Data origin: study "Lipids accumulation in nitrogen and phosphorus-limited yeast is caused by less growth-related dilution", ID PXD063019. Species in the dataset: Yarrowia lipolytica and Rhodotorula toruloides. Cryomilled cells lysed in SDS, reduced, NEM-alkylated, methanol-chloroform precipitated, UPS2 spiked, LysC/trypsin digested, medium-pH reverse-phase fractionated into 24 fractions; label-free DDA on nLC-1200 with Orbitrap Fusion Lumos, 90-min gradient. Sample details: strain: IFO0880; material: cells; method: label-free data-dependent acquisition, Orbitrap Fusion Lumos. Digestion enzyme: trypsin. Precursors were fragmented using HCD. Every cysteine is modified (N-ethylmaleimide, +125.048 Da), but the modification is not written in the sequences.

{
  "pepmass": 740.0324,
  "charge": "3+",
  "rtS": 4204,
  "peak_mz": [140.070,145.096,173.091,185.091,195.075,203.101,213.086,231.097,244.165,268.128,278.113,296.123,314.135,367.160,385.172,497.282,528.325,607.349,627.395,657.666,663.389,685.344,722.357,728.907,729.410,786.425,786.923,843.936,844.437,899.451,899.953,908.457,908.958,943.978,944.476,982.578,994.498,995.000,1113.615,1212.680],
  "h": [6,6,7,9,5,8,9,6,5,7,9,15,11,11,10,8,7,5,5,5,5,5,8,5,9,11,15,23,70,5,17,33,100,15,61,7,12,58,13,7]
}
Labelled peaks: [(203.101, "a2"), (213.086, "b2-H2O"), (231.097, "b2"), (244.165, "y2"), (314.135, "b3-H2O"), (385.172, "b4-H2O"), (528.325, "y4"), (627.395, "y5"), (663.389, "y11²⁺"), (728.907, "y12²⁺"), (786.425, "y13²⁺"), (786.923, "y13²⁺ 13C"), (843.936, "y14²⁺"), (899.451, "y15-H2O²⁺"), (899.953, "y15-NH3²⁺"), (908.457, "y15²⁺"), (943.978, "y16²⁺"), (982.578, "y8"), (994.498, "y17²⁺"), (1113.615, "y9"), (1212.680, "y10")]
Match: ETTAEDDMLVMQNLVQRPK, 99%
Modifications: none; Calculated mass: 2217.0770 Da; Precursor mass error: -0.7 ppm; Explained intensity: 36%; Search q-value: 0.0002; Precursor neutral mass: 2217.075 Da